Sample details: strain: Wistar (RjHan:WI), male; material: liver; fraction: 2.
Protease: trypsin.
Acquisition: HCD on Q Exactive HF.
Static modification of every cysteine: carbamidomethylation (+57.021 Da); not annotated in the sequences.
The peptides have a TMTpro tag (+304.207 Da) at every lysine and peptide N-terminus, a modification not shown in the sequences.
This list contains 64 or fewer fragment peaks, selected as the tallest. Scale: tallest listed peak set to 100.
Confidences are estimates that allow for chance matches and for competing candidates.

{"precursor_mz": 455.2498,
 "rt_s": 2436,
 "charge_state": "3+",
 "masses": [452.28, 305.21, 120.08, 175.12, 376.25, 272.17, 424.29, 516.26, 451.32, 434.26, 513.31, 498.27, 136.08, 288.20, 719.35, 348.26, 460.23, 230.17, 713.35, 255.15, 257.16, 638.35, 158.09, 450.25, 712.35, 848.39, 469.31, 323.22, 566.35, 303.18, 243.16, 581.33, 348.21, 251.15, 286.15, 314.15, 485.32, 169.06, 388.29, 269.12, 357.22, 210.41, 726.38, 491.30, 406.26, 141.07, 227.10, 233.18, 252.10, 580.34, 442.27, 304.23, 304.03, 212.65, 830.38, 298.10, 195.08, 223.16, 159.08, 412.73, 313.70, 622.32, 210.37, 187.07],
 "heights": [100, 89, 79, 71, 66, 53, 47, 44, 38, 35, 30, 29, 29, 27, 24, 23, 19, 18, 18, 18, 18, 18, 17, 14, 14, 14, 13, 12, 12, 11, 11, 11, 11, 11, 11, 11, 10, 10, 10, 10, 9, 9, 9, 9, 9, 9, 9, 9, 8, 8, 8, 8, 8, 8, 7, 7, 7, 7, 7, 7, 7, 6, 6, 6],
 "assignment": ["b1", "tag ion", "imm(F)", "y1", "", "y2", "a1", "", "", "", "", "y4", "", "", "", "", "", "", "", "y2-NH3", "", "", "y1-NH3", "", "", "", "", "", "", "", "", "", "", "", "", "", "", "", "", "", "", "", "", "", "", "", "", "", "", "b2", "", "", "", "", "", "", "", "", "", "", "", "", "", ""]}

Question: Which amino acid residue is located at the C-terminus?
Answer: It is arginine (R).

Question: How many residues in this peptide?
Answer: Residue count: 9.

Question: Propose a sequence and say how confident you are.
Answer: FQGTQPEPR - 90%

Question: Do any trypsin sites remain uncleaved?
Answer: None.

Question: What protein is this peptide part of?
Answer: 3-mercaptopyruvate sulfurtransferase (Mpst, P97532), residues 189 to 197.

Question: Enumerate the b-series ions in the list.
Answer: b1 and b2.

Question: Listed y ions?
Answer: y1, y2 and y4.